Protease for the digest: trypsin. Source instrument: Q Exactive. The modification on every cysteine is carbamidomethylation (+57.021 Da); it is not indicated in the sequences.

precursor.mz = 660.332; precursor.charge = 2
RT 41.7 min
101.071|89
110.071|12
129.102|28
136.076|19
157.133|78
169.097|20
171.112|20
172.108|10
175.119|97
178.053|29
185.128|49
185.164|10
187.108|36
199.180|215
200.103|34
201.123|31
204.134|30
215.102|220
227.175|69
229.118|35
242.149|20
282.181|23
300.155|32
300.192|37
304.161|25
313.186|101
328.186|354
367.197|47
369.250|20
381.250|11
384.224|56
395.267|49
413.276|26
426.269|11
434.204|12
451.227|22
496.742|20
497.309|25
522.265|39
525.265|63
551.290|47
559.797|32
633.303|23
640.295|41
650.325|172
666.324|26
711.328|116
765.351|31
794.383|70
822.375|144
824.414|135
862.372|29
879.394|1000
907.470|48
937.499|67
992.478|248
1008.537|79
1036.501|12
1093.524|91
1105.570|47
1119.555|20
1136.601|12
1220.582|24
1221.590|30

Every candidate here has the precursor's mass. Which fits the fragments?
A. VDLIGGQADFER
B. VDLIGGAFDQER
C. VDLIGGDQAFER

It is C, VDLIGGDQAFER. Matches among the b and y ions: 12 for A, 11 for B and 14 for C.

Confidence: confident
Ion assignments:
- y8, 879.394
- b3, 328.186
- y9, 992.478
- b2, 215.102
- internal LI-CO, 199.180
- y5, 650.325
- y7, 822.375
- y1, 175.119
- imm. Q, 101.071
- internal LI, 227.175
- y10, 1105.570
- y4, 522.265
- a3, 300.192
- a2, 187.108
- internal DL, 229.118
- internal QA, 200.103
- y6, 765.351
- internal DL-CO, 201.123
- y11 M+1, 1221.590
- y8-NH3, 862.372
- y2, 304.161
- y11, 1220.582
- y5-NH3, 633.303
- y3, 451.227
- y9 2+, 496.742
- internal IG, 171.112
- y3-NH3, 434.204
- internal QA-CO, 172.108